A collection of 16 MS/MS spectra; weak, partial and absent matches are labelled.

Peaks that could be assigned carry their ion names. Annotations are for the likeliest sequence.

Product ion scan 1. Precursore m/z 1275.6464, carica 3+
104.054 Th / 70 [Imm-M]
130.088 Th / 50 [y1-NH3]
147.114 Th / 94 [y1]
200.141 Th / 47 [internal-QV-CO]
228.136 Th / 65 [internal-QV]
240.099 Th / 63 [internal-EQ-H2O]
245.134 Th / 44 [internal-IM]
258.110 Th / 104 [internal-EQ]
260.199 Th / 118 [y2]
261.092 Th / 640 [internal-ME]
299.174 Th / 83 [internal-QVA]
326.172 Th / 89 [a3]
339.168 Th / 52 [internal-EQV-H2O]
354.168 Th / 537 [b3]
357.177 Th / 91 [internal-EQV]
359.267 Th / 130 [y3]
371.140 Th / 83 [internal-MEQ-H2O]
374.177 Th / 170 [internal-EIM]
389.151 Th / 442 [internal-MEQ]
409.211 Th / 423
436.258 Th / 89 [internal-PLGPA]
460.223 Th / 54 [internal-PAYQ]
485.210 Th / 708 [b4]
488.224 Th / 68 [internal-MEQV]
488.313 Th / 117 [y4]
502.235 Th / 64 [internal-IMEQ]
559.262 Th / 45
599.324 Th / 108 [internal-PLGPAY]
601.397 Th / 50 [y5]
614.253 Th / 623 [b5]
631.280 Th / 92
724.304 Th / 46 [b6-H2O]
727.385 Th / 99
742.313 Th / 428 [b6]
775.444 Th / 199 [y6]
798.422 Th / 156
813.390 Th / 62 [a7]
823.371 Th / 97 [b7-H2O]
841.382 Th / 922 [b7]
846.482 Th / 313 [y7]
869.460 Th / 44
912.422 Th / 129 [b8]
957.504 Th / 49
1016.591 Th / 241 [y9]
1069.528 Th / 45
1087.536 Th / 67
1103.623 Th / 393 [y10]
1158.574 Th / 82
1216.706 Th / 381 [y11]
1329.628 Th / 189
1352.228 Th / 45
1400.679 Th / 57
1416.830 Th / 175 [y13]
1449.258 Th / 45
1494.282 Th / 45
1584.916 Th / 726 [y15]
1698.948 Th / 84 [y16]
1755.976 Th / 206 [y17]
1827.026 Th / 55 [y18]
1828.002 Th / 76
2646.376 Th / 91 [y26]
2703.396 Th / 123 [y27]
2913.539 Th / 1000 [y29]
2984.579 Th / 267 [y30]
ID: [-17.0265]-QEIMEQVAPLGPAYQAGTMAGNPASILSGIAC[+71.0371]LEVLK
Conf.: 0.90
Alternatives: nothing close
Source protein: Glutamate-1-semialdehyde 2,1-aminomutase 2 (gsaB, P71084)

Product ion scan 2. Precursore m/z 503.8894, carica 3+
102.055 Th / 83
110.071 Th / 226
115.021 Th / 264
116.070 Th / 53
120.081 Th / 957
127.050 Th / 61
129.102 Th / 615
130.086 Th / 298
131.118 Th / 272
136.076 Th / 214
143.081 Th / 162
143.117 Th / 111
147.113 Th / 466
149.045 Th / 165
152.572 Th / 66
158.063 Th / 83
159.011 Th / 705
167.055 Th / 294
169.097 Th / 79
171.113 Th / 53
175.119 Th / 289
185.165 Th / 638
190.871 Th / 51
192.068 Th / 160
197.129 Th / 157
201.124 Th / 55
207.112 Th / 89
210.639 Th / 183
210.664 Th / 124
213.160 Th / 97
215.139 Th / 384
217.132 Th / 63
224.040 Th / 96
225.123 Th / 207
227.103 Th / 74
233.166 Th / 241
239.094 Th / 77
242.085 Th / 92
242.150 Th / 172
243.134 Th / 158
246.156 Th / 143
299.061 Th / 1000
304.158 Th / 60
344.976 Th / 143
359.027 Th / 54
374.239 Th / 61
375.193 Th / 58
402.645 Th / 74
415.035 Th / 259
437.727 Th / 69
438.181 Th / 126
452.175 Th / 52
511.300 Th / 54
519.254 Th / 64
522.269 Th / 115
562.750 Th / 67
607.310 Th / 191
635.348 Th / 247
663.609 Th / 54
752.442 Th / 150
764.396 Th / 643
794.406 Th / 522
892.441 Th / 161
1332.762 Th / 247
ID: no reliable match

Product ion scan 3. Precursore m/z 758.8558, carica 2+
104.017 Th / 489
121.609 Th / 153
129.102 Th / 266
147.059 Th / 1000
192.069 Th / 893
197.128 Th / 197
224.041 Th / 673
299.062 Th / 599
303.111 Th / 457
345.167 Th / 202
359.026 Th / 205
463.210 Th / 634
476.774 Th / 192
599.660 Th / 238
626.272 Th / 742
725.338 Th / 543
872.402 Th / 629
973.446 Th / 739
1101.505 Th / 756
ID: no peptide assigned

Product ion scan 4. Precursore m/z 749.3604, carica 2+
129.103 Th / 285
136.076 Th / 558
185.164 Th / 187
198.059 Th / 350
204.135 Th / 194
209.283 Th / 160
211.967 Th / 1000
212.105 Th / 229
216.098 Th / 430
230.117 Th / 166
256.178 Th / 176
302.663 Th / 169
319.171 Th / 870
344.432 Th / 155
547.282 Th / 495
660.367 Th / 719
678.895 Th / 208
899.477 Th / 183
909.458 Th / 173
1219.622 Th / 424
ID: no reliable match

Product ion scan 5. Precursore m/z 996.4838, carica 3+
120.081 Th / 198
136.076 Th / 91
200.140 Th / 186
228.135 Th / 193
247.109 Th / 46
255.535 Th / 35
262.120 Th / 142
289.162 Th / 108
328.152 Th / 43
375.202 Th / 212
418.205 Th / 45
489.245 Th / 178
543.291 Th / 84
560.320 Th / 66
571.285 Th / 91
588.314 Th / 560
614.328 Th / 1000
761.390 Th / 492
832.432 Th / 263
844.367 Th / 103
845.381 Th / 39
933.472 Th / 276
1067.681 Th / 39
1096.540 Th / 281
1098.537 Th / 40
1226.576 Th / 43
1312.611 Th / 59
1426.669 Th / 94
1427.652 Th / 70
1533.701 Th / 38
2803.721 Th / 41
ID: no confident match

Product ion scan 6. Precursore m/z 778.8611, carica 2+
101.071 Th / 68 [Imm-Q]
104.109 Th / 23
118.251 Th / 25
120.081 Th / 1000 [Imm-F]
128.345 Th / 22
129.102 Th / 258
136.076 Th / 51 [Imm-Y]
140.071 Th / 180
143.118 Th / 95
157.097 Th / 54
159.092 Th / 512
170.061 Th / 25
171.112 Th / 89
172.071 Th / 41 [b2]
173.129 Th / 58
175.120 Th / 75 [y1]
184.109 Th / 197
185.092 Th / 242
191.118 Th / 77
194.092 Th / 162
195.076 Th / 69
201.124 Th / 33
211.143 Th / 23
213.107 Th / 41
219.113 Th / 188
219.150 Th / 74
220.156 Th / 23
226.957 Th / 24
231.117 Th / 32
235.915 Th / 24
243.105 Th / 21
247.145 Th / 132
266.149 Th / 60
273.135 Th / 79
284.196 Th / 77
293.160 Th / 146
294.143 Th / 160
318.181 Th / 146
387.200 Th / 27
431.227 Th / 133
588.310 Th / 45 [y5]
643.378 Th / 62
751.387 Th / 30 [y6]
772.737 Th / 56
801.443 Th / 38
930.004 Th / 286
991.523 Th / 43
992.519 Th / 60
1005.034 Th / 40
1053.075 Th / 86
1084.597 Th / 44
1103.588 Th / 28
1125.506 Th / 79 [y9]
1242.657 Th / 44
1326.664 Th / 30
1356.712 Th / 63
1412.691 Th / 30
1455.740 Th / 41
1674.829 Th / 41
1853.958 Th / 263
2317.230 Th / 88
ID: GNFIDMQYLDANR
Conf.: 0.50
Alternatives: nothing close

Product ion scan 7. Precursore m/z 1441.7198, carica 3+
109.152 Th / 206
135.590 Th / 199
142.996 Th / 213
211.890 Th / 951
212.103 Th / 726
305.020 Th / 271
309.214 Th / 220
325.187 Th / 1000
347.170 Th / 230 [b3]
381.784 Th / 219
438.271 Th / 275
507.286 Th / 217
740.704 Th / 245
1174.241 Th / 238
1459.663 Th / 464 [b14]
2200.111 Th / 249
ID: AFQGTM[+15.9949]LAHTDGNVPNLIVNIPELNAYTFGYLVYFFEK
Conf.: 0.60
Alternatives: nothing close

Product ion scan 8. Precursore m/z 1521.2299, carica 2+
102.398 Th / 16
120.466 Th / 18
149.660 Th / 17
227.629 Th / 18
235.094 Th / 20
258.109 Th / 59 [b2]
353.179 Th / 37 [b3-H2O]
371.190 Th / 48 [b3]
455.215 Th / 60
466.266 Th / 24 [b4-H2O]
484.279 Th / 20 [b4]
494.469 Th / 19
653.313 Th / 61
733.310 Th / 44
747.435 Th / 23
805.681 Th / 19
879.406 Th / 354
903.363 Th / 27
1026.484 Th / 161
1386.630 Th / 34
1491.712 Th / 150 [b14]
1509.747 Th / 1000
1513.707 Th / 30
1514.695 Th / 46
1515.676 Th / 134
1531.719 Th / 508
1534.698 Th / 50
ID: EQLLSSMEASESKAVQLLM[+15.9949]NYPADSAGR
Conf.: 0.55
Alternatives: nothing close

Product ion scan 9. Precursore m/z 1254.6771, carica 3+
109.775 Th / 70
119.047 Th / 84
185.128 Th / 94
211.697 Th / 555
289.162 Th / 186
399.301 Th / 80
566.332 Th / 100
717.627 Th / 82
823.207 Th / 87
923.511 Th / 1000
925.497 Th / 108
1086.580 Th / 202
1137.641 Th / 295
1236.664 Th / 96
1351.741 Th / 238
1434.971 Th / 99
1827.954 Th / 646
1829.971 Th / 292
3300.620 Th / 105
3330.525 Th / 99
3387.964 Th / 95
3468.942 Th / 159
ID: unknown

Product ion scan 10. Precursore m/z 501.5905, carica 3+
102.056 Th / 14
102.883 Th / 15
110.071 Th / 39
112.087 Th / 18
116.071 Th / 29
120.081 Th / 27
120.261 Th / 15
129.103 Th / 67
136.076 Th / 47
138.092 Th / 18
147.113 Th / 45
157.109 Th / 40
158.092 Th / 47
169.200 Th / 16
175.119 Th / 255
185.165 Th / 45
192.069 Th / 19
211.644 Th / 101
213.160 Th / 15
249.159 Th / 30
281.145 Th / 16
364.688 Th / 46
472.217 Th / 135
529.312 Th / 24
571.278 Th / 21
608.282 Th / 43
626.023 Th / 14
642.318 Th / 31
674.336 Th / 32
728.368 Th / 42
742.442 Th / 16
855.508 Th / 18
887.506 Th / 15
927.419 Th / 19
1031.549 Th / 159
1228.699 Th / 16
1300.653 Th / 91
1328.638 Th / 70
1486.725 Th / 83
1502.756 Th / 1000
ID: no confident match

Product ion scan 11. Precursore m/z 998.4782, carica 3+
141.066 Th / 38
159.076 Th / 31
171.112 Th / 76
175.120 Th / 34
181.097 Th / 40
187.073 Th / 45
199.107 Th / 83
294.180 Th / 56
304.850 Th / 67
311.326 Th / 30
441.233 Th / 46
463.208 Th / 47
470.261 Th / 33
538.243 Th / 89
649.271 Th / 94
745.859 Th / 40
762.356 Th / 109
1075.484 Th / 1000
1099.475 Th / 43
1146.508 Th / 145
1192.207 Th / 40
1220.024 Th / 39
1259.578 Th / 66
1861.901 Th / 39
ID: no confident match

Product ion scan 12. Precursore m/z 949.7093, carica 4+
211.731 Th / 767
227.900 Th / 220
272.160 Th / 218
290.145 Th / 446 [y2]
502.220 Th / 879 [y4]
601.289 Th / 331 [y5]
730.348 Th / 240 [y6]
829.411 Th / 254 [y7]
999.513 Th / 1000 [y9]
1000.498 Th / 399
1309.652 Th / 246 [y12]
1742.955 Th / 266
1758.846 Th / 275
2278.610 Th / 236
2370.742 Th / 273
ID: STLFNAITQAGAESANYPFC[+71.0371]TIDPNVGIVEVPDDR
Conf.: 0.60
Alternatives: nothing close

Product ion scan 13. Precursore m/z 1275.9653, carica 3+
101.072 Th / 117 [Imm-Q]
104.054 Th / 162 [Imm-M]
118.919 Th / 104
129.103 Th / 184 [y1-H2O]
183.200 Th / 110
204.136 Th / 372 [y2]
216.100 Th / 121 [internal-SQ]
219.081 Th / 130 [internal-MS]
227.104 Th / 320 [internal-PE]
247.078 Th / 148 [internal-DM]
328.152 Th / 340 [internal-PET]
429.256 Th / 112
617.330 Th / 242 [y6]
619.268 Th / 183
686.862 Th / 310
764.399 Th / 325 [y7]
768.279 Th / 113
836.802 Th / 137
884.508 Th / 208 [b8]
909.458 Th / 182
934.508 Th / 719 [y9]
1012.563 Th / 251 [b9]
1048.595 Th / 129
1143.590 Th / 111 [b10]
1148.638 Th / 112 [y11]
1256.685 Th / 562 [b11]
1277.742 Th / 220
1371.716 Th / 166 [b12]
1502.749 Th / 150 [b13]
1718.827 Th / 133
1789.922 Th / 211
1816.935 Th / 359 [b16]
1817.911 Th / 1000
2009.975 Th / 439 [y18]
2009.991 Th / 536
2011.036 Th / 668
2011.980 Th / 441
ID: VDRPFLGVQMIDMSQVPETYQENTLGLFGDQLGK
Conf.: 0.90
Alternatives: nothing close
PTMs: none
Share of listed intensity explained: 55%
Source protein: Serine protease Do-like HtrB (htrB, Q9R9I1)

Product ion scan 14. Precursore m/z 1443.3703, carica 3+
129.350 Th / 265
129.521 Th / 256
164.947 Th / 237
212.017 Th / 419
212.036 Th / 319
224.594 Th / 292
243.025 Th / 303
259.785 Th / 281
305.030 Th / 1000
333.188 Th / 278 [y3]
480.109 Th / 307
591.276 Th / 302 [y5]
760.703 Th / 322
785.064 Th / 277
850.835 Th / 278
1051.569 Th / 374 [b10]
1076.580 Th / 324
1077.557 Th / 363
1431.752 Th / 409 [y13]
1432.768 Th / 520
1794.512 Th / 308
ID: TTDVTGIIHLPEGVEM[+15.9949]VMPGDNTEMNVELISTIAIEEGTR
Conf.: 0.20
Alternatives: TTDVTGIIHLPEGVEMVM[+15.9949]PGDNTEMNVELISTIAIEEGTR 0.20; TTDVTGIIHLPEGVEMVMPGDNTEM[+15.9949]NVELISTIAIEEGTR 0.15

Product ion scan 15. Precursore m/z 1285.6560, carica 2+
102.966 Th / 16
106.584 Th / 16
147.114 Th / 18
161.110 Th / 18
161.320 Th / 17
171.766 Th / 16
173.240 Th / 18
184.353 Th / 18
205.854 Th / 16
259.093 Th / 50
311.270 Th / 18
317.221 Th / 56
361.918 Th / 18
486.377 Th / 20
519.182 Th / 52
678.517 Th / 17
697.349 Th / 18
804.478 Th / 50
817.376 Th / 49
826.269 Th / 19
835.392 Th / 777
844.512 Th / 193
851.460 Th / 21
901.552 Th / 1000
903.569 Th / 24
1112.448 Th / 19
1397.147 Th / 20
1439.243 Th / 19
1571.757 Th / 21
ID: no reliable match

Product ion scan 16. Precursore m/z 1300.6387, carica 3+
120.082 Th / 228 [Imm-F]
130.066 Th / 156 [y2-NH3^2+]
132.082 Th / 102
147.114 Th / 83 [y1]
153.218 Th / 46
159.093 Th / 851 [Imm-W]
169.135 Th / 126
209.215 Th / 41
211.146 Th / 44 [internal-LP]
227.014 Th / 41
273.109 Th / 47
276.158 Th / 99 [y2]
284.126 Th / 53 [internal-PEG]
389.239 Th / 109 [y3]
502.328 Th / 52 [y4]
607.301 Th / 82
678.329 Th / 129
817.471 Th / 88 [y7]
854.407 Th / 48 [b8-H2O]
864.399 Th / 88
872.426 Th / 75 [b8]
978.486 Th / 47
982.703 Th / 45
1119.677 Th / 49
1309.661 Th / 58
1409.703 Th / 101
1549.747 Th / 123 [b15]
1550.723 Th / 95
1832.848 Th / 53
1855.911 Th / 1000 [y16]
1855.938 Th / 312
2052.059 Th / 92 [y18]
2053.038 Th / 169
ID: EIGWDVTAPAGSFFAWLPVPEGYTSEQFSDLLLEK
Conf.: 0.90
Alternatives: nothing close
PTMs: none
Share of listed intensity explained: 66%
Source protein: L-glutamine--4-(methylsulfanyl)-2-oxobutanoate aminotransferase (mtnE, O31665)

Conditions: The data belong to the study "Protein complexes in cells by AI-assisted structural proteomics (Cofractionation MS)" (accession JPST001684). The sample was prepared from Bacillus subtilis subsp. subtilis str. 168. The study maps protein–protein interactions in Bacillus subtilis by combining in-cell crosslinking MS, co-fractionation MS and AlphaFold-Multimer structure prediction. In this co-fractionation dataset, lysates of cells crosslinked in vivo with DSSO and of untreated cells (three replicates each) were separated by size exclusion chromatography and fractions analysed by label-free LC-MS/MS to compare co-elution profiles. B. subtilis 168 cells crosslinked in cell with DSSO or untreated, lysed, native size-exclusion co-fractionation, trypsin digestion, C18 cleanup; label-free LC-MS/MS on Q Exactive HF with Ultimate 3000, 90 min gradient; MaxQuant peak lists. Digested with trypsin.